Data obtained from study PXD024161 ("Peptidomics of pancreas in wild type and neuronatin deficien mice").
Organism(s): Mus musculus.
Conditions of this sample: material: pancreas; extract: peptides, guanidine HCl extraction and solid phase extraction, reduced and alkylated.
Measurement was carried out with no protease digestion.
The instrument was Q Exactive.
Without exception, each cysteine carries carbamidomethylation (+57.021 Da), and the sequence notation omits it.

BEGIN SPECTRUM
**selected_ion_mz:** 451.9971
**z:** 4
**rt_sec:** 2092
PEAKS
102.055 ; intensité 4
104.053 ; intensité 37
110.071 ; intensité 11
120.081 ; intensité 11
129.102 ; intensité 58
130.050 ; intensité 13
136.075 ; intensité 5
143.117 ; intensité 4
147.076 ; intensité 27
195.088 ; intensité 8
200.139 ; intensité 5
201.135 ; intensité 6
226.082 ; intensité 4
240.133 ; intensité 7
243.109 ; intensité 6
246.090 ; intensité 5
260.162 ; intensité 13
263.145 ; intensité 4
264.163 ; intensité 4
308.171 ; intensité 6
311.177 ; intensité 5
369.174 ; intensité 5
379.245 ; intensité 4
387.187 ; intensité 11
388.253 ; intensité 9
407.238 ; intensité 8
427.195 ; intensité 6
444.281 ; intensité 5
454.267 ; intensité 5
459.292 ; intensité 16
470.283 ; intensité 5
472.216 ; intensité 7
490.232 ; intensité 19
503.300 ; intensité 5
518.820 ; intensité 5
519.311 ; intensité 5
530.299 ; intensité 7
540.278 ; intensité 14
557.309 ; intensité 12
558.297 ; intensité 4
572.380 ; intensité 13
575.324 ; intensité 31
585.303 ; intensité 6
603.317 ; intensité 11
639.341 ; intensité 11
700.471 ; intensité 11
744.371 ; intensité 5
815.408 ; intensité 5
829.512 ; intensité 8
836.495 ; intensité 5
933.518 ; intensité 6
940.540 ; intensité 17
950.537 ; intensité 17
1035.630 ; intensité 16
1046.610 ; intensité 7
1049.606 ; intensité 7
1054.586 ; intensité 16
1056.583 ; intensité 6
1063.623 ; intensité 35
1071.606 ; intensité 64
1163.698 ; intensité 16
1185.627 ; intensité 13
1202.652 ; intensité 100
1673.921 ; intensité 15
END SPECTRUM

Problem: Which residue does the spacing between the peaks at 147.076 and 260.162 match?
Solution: Gap 113.086: leucine or isoleucine (L/I), residue mass 113.084.

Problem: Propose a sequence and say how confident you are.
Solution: MKETIMNQEKLAKLQ - 99%

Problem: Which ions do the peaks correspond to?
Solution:
102.055 → E immonium
104.053 → M immonium
130.050 → y1-NH3
147.076 → y1
200.139 → AK internal
243.109 → NQ internal
246.090 → MN internal
260.162 → y2
388.253 → y3
459.292 → y4
470.283 → y8-H2O++
472.216 → b4-H2O
490.232 → b4
572.380 → y5
575.324 → a5
585.303 → b5-H2O
603.317 → b5
700.471 → y6
829.512 → y7
940.540 → y8-NH3
1054.586 → y9-NH3
1071.606 → y9
1185.627 → y10-NH3
1202.652 → y10
1673.921 → y14

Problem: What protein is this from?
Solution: Transcription factor BTF3 (Btf3, Q64152), residues 43 to 57.

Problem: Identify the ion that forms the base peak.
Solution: The ion at m/z 1202.652 is y10, corresponding to the last 10 residues (MNQEKLAKLQ), charge 1+.

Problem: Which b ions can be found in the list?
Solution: b4 and b5.